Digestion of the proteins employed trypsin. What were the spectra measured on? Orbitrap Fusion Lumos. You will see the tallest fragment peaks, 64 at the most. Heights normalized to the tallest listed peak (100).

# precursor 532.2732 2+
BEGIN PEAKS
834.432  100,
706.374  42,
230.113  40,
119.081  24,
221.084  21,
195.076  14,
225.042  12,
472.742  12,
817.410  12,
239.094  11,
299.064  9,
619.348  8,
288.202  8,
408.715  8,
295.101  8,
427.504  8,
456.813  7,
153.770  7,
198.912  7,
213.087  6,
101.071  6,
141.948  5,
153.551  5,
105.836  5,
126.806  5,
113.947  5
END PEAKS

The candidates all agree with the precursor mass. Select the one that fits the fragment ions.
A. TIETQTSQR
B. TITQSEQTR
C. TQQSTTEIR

Result: C, TQQSTTEIR. Totals of matched b and y ions: 0 for A, 0 for B and 5 for C.

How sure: 99%
Peak identities: 834.432 = y7+; 706.374 = y6+; 230.113 = b2+; 472.742 = y8-H2O++; 817.410 = y7-NH3+; 619.348 = y5+; 288.202 = y2+; 408.715 = y7-H2O++; 213.087 = b2-NH3+; 101.071 = Imm-Q